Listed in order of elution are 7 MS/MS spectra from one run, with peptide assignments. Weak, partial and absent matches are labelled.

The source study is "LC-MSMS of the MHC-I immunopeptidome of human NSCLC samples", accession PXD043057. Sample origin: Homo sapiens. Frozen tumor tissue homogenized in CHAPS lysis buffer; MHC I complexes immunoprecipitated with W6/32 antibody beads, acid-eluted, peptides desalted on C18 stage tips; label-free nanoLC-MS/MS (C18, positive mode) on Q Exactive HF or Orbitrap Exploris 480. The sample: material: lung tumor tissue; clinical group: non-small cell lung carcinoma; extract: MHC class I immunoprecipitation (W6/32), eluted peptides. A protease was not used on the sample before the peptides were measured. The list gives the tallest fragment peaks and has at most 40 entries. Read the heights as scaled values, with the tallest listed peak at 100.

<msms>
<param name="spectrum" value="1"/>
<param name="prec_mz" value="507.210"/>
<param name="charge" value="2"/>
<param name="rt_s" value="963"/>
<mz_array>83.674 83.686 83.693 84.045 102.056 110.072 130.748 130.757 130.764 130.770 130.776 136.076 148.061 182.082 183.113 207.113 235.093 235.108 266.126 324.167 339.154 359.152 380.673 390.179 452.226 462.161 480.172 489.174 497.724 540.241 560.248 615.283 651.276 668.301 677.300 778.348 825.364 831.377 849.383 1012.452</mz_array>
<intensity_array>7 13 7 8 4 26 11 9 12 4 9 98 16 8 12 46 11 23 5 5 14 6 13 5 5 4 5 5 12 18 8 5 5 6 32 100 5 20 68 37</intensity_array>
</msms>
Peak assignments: no assignments
Shortlist: unassigned

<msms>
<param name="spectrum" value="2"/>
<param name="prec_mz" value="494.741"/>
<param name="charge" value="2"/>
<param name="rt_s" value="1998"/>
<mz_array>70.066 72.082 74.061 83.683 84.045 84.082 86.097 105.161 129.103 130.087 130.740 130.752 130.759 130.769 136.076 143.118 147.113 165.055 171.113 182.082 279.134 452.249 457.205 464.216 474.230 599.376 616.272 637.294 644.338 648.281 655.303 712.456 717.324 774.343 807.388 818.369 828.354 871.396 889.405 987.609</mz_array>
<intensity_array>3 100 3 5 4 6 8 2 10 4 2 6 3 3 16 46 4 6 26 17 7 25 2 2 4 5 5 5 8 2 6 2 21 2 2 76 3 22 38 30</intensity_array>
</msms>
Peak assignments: y1 +Y 182.082 | y4 +RDY 616.272 | y5 +T 717.324 | y6 +T 818.369 | y7 +A 889.405 | b2 +VA 171.113 | b6 644.338 | y7-H2O 871.396 | a2 143.118 | int TTRD 474.230 | Imm-V 72.082 | Imm-T 74.061 | Imm-Y 136.076
Shortlist:
- VATTRDYY (confident, 98%)
Intensity explained: 71%
Cleavages seen: 6 of 7
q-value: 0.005

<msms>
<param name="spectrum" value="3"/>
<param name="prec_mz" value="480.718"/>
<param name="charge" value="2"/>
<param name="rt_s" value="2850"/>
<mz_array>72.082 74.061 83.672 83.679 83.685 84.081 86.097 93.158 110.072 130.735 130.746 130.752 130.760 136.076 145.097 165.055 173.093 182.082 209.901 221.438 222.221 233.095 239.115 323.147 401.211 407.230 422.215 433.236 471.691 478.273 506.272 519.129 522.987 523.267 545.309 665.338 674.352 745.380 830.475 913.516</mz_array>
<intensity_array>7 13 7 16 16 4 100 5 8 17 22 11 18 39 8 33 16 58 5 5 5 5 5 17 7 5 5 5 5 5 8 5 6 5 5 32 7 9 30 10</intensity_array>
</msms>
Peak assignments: no assignments
Shortlist: none found

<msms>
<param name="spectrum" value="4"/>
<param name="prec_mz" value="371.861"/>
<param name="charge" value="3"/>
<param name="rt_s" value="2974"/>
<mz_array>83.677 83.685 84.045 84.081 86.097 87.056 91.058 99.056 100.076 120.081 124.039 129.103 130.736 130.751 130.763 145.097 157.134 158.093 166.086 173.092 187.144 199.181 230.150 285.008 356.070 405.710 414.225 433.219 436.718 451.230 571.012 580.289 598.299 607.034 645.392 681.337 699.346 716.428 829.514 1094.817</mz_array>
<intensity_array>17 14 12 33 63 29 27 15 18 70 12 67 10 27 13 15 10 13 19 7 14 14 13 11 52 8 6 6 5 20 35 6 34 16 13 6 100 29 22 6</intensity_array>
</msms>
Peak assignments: y1 +F 166.086 | y3 +RE 451.230 | y4 +F 598.299 | y5 +T 699.346 | y6++ +K 414.225 | y3-H2O 433.219 | y4-H2O 580.289 | y5-H2O 681.337 | y6-NH3++ 405.710 | a1 87.056 | a2 158.093 | Imm-E-H2O 84.045 | Imm-K-NH3 84.081 | Imm-F 120.081
Shortlist:
- NATKTFREF (confident, 99%)
Intensity explained: 40%
Cleavages seen: 5 of 8
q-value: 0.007

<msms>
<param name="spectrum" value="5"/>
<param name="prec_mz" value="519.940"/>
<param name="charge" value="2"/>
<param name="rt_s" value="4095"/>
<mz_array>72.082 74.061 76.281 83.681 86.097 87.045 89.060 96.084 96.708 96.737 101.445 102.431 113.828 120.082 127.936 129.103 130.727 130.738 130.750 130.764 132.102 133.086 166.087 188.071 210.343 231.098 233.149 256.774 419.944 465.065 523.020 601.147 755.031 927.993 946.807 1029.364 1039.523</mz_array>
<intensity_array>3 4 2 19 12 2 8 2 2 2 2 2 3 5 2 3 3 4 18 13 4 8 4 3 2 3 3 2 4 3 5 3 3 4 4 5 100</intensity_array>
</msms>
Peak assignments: no assignments
Shortlist: no confident match

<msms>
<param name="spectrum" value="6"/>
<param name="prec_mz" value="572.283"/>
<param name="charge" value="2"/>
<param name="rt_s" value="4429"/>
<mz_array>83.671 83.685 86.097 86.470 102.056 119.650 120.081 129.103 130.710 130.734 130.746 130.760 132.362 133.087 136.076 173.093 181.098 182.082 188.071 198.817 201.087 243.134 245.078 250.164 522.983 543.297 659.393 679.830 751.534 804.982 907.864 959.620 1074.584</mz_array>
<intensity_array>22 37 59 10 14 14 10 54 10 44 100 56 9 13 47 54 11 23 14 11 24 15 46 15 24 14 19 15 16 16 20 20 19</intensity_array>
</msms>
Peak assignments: no assignments
Shortlist: not identified

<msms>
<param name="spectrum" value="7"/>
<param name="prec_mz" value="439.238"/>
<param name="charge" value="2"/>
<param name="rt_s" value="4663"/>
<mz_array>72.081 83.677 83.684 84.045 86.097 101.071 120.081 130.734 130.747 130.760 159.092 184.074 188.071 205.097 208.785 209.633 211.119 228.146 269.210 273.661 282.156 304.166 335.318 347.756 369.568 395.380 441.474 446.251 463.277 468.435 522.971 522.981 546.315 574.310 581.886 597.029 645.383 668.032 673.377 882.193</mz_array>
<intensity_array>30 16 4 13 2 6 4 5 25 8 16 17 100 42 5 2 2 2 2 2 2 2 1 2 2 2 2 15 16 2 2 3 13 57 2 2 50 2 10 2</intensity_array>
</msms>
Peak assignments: no assignments
Shortlist: unidentified